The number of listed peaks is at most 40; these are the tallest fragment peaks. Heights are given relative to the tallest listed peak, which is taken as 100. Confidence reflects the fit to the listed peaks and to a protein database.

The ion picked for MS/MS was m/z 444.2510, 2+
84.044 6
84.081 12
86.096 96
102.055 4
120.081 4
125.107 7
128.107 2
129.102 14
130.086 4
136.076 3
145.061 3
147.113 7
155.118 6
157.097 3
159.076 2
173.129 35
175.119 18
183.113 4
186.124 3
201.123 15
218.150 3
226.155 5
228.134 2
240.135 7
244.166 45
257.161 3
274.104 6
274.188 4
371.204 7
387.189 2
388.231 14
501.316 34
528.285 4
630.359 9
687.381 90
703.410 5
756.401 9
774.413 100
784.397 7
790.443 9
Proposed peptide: LSGQ[+0.9840]INVR
Assignment confidence: confident
Alternative assignments: nothing close
Mods: deamidation on Q4
Theoretical neutral mass: 886.4872 Da
Precursor error: +0.2 ppm
Share of listed intensity explained: 75%
Bond coverage: 7 of 7
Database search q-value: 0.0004
Measured neutral mass: 886.487 Da
Residues whose order the peaks leave open: none
Peak labels:
ion	m/z
y1	175.119
y2	274.188
y3	388.231
y4	501.316
y5	630.359
y6	687.381
y7	774.413
b2	201.123
b4	387.189
y2-NH3	257.161
y3-NH3	371.204
y7-H2O	756.401
b2-H2O	183.113
b3-H2O	240.135
a2	173.129
internal SG	145.061
internal IN	228.134
internal SGQ[+0.9840]	274.104
imm(L/I)	86.096

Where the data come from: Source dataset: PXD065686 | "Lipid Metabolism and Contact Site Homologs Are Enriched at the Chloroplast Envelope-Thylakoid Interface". Organism of origin: Lathyrus oleraceus. Sample conditions: material: chloroplast membrane fraction; extract: sucrose gradient membrane fraction, in-gel tryptic digest. The peptides result from digestion with trypsin. Data were collected on Orbitrap Eclipse.